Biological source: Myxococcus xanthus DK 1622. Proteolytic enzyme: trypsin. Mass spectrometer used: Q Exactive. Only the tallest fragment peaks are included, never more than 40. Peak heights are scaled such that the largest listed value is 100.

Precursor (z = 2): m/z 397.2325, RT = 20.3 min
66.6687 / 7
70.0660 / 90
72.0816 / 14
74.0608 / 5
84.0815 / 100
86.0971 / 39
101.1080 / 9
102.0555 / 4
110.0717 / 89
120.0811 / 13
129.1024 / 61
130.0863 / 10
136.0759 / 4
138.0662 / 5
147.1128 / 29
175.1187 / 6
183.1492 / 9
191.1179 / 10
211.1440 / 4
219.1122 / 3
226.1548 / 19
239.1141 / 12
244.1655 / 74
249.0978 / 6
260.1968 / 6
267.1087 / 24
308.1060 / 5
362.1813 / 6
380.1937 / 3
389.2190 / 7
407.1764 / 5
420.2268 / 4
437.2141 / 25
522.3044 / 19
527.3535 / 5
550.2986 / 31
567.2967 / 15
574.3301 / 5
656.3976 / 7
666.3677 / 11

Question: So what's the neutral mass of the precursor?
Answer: (m/z − 1.00728) × 2 = 792.450 Da.

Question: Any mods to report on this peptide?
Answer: Modifications to report: none.

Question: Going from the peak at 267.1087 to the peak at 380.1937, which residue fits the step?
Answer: The gap equals 113.0850 and corresponds to leucine or isoleucine (L/I), which has a residue mass of 113.0841.

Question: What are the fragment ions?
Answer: 84.0815 -> immonium K-NH3; 70.0660 -> immonium P; 110.0717 -> immonium H; 244.1655 -> y2; 129.1024 -> y1-H2O; 86.0971 -> immonium L/I; 550.2986 -> b5; 147.1128 -> y1; 437.2141 -> b4; 267.1087 -> b2; 522.3044 -> a5; 226.1548 -> y2-H2O; 239.1141 -> a2; 130.0863 -> y1-NH3; 183.1492 -> internal-LP-CO; 101.1080 -> immonium K; 656.3976 -> y6; 249.0978 -> b2-H2O; 362.1813 -> b3-H2O; 527.3535 -> y5; 211.1440 -> internal-LP; 102.0555 -> immonium E; 380.1937 -> b3; 219.1122 -> b4++

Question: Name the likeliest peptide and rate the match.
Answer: HELGLPK
Est. probability: 99%

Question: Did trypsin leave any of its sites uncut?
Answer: There are none.

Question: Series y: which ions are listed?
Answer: y1, y2, y5 and y6.

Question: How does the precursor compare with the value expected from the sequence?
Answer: Calculated m/z 397.2320 implies an error of +1.3 ppm.